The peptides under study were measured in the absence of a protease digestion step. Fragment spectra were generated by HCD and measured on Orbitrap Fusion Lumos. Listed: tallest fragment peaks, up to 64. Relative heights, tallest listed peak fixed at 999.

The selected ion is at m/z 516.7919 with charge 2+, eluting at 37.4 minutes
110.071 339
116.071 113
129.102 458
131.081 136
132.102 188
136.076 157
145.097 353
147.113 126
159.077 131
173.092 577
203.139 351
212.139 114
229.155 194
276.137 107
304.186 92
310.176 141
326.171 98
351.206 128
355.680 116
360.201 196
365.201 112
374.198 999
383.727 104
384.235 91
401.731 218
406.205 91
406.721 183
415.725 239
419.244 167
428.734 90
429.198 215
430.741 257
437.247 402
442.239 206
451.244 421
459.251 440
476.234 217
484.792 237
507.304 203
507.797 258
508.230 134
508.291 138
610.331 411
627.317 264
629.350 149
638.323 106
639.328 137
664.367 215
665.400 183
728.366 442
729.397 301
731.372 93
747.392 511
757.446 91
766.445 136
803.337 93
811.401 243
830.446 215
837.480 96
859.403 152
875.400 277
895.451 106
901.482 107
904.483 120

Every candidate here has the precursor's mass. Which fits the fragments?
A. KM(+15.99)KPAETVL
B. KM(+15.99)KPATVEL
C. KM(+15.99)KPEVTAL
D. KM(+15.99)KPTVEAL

C.

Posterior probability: 99%
Annotated peaks:
  132.10 y1
  203.14 y2
  212.14 b2-CH4SO
  276.14 b2
  304.19 y3
  326.17 int PEV
  365.20 b6^2
  406.72 b7-H2O^2
  415.73 b7^2
  442.24 b8-H2O^2
  451.24 b8^2
  484.79 p-CH4SO^2
  629.35 y6
  665.40 b6-CH4SO
  729.40 b6
  757.45 y7
  766.45 b7-CH4SO
  830.45 b7
  837.48 b8-CH4SO
  901.48 b8
  904.48 y8